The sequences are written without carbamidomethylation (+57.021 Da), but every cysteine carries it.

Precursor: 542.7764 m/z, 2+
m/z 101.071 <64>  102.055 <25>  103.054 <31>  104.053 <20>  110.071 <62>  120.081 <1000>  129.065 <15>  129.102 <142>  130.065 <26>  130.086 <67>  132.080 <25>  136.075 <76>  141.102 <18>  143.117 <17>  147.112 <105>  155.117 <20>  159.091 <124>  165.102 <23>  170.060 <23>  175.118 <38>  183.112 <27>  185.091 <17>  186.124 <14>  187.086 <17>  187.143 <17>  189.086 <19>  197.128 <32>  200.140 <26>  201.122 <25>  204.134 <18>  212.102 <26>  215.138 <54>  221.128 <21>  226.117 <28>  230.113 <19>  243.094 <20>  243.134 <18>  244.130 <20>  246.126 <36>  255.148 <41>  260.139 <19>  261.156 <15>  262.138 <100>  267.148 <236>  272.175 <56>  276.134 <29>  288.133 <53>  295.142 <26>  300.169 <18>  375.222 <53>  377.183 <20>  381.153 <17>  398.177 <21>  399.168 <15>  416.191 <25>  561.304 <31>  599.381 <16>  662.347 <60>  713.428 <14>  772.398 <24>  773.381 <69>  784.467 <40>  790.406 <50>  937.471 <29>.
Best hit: FFQTWIDK, 0.99
Modifications: none; Calculated mass: 1083.5389 Da; Residues the ladder does not order: none
Peak assignments: 120.081 imm. F, 267.148 a2+, 129.102 y1-H2O+, 159.091 imm. W, 147.112 y1+, 262.138 y2+, 773.381 y6-NH3+, 130.086 y1-NH3+, 101.071 imm. Q, 662.347 y5+, 272.175 int WI-CO, 288.133 int TW, 375.222 y3+, 790.406 y6+, 561.304 y4+, 276.134 int FQ, 937.471 y7+, 212.102 int QT-H2O, 295.142 b2+, 416.191 int QTW, 772.398 y6-H2O+, 398.177 int QTW-H2O, 377.183 int FQT, 244.130 y2-H2O+, 260.139 int TW-CO, 230.113 int QT, 300.169 int WI

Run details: The sample was digested using trypsin. Mass spectrometer: Q Exactive. Fragmentation method: HCD.